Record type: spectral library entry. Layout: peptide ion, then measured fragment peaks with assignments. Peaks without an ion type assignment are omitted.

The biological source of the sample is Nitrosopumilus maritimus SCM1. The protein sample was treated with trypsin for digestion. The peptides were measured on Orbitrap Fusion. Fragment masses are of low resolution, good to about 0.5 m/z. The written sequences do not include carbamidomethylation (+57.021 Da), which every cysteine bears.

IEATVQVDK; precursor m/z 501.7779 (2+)
  760.5  100 "y7"
  215.2  63 "a2"
  243.2  53 "b2"
  761.5  50 "y7 iso1"
  889.5  41 "y8"
  890.5  25 "y8 iso1"
  689.4  23 "y6"
  147.1  23 "y1"
  129.2  15 "y1-H2O"
  489.3  15 "y4"
  588.4  13 "y5"
  472.3  13 "y4-NH3"
  642.3  12 "b6"
  361.2  11 "y3"
  690.4  10 "y6 iso1"
  471.3  10 "y4-H2O"
  871.5  8 "y8-H2O"
  742.5  7 "y7-H2O"
  262.2  7 "y2"
  314.2  7 "b3"
  571.3  5 "y5-NH3"
  589.4  4 "y5 iso1"
  492.8  4 "parent-H2O 2+"
ID confidence: very high

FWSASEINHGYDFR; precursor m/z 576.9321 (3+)
  322.2  100 "y2"
  175.1  85 "y1"
  698.4  62 "y12 2+"
  306.1  56 "a2"
  159.1  38 "imm. W"
  778.3  38 "b13 2+"
  908.5  38 "y7"
  136.1  33 "imm. Y"
  655.0  28 "y11 2+"
  791.9  25 "y13 2+"
  794.3  23 "y6"
  334.2  23 "b2"
  909.4  21 "y7 iso1"
  657.2  20 "y5"
  421.3  16 "b3"
  619.4  14 "y10 2+"
ID confidence: very high

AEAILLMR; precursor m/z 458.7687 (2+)
  716.5  100 "y6"
  532.4  79 "y4"
  201.1  68 "b2"
  173.1  62 "a2"
  717.5  41 "y6 iso1"
  645.5  41 "y5"
  272.1  39 "b3"
  419.3  32 "y3"
  533.4  23 "y4 iso1"
  646.5  15 "y5 iso1"
  175.2  15 "y1"
  157.2  14 "y1-H2O"
  306.2  11 "y2"
  289.2  7 "y2-NH3"
  420.3  7 "y3 iso1"
  827.5  5 "y7-H2O"
  845.6  5 "y7"
  402.3  5 "y3-NH3"
  385.3  5 "b4"
  357.2  4 "a4"
  515.4  3 "y4-NH3"
  846.5  3 "y7 iso1"
  183.1  2 "b2-H2O"
  498.3  2 "b5"
ID confidence: very high

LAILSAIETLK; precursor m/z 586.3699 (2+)
  761.5  100 "y7"
  874.5  66 "y8"
  185.1  50 "b2"
  762.5  42 "y7 iso1"
  987.6  38 "y9"
  298.2  35 "b3"
  157.1  28 "a2"
  674.5  21 "y6"
  988.7  19 "y9 iso1"
  1058.7  15 "y10"
  603.3  14 "y5"
  361.2  9 "y3"
  490.3  9 "y4"
  1059.7  8 "y10 iso1"
  856.5  5 "y8-H2O"
  129.1  5 "y1-H2O"
  675.5  5 "y6 iso1"
  743.5  5 "y7-H2O"
  260.2  5 "y2"
  344.2  4 "y3-NH3"
  383.3  4 "a4"
  604.4  4 "y5 iso1"
  147.1  4 "y1"
  472.3  3 "y4-H2O"
ID confidence: very high

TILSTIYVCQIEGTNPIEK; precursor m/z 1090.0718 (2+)
  1550.8  100 "y13"
  1288.7  97 "y11"
  486.3  63 "y4"
  1387.7  63 "y12"
  1551.8  58 "y13 iso1"
  1289.7  49 "y11 iso1"
  887.5  48 "y8"
  498.3  42 "b5-H2O"
  758.5  36 "y7"
  215.2  35 "b2"
  187.2  34 "a2"
  328.3  26 "b3"
  611.4  22 "b6-H2O"
  1663.9  22 "y14"
  600.4  19 "y5"
  1128.7  17 "y10"
  1000.6  16 "y9"
  1388.8  16 "y12 iso1"
  888.4  15 "y8 iso1"
  397.3  13 "b4-H2O"
  629.4  13 "b6"
  276.2  13 "y2"
  516.2  13 "b5"
  869.5  13 "y8-H2O"
  792.5  13 "b7"
  701.4  12 "y6"
  310.3  12 "b3-H2O"
  415.3  12 "b4"
  774.5  11 "b7-H2O"
  759.4  11 "y7 iso1"
  1764.9  11 "y15"
  1664.9  10 "y14 iso1"
  1271.7  10 "y11-NH3"
  258.2  10 "y2-H2O"
  583.4  9 "y5-NH3"
  197.2  9 "b2-H2O"
  499.2  9 "b5-H2O iso1"
  1766.0  9 "y15 iso1"
  1852.0  9 "y16"
ID confidence: very high